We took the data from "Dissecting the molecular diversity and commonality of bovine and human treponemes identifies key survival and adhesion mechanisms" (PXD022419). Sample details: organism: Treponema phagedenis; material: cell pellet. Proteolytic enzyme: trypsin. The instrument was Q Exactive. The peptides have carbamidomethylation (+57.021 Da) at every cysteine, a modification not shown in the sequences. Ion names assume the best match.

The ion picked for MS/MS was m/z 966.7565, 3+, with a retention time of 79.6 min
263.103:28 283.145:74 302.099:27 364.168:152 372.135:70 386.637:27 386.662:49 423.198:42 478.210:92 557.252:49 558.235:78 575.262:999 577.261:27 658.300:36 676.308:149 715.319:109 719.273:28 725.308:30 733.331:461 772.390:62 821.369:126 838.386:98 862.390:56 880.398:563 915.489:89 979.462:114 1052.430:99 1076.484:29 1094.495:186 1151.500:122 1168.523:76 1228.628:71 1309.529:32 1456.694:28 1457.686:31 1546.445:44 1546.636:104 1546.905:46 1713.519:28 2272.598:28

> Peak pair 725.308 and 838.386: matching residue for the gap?
A gap of 113.078 fits leucine or isoleucine (L/I), residue mass 113.084.

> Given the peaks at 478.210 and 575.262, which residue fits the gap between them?
The gap is 97.052, which matches proline (P), residue mass 97.053.

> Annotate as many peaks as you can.
- 364.17: y3
- 478.21: y4
- 575.26: y5
- 676.31: y6
- 733.33: y7
- 880.40: y8
- 979.46: y9
- 1094.50: y10
- 715.32: y13++
- 725.31: b5
- 838.39: b6
- 1168.52: b9
- 558.24: y5-NH3
- 658.30: y6-H2O
- 862.39: y8-H2O
- 1076.48: y10-H2O
- 821.37: b6-NH3
- 1052.43: b8-NH3
- 1151.50: b9-NH3
- 283.15: a2
- 263.10: FD internal
- 302.10: GDE internal
- 372.14: PNC internal

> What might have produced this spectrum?
YFWNNLCAVGDESTFDVFGTPNCGK [0.99]

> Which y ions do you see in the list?
y3, y4, y5, y6, y7, y8, y9, y10 and y13.

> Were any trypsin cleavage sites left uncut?
Missed sites: 0.